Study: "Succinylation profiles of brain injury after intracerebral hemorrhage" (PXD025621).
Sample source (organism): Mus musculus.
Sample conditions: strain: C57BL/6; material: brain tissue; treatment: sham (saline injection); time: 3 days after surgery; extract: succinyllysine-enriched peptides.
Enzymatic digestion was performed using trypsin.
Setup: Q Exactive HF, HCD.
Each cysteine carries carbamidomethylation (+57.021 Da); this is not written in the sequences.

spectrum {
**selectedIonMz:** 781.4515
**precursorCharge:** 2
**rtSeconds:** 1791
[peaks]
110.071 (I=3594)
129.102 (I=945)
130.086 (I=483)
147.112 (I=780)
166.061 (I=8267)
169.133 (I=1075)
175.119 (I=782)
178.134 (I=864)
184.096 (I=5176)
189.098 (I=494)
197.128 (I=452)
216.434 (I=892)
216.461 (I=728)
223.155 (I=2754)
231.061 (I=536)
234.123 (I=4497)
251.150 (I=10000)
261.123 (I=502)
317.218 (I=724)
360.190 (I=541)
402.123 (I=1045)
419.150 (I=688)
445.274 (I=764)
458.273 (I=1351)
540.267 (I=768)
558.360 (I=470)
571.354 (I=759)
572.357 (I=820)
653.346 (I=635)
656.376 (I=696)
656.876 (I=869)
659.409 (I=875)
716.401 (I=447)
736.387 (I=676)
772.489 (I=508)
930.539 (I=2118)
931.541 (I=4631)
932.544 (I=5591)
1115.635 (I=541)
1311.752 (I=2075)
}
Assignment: IHPVDK(succ)LTIQGLK
Assignment confidence: confident
Elemental formula: C71H120N18O21
Monoisotopic mass: 1560.8875 Da
Cleavages seen: 8 of 12
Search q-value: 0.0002
Protein: Aconitate hydratase, mitochondrial (Aco2, Q99KI0)
Protein's organism: Mus musculus
Measured neutral mass: 1560.888 Da
Stretches of unproven order: I1-H2, P3-V4, D5-K6, G11-L12
Identified fragments: y1 147.11; y3 317.22; y4 445.27; y5 558.36; y6 659.41; y7 772.49; y9 1115.64; y11 1311.75; y11²⁺ 656.38; b2 251.15; y1-H2O 129.10; y1-NH3 130.09; y12-NH3²⁺ 716.40; a2 223.16; internal PVDK(succ) 540.27; internal PVDK(succ)L 653.35; immonium H 110.07; y11²⁺ 13C 656.88